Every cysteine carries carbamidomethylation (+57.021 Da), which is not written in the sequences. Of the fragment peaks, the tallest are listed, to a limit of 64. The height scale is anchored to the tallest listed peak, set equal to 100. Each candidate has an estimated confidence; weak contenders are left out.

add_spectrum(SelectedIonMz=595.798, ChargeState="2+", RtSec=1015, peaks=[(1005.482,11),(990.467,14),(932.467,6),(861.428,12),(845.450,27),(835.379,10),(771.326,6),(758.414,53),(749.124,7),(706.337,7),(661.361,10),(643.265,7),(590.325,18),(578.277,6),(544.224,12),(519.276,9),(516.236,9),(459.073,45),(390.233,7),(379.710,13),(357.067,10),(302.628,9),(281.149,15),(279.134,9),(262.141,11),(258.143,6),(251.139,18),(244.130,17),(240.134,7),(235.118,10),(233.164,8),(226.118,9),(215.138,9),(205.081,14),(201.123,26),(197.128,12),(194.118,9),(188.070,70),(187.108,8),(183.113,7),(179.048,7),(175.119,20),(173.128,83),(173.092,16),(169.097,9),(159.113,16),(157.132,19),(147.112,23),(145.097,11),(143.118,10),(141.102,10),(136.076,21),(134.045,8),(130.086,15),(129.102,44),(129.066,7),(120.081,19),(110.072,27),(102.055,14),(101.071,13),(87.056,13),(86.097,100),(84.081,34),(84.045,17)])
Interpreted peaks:
ion	m/z
y(1)	147.112
y(2)	262.141
y(3)	390.233
y(4)	519.276
y(7)	861.428
y(8)	990.467
b(2)	201.123
y(1)-H2O	129.102
y(1)-NH3	130.086
y(2)-H2O	244.130
b(2)-H2O	183.113
a(2)	173.128
immonium E-H2O	84.045
immonium K-NH3	84.081
immonium L/I	86.097
immonium N	87.056
immonium E	102.055
Hits: {"SLENDIEKDK": "99%"}
Mods: none
Molecular formula: C49H83N13O21
Species: Plasmodium falciparum
Order taken from the database: S1-L2, N4-I6

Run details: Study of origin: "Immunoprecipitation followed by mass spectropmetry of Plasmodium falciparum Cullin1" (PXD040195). Sample origin: Plasmodium falciparum 3D7. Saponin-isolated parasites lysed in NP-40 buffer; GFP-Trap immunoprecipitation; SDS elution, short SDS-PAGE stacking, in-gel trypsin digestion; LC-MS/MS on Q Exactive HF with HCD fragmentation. Experimental condition: material: parasite lysate (asexual erythrocytic stages); genotype: GFP-expressing control; treatment: GFP-Trap immunoprecipitation; time: asynchronous culture; medium: RPMI 1640-albumax with human erythrocytes; extract: GFP-Trap eluate, in-gel tryptic digest. Proteolysis was carried out with trypsin. Fragmentation by HCD; spectra measured on Q Exactive HF.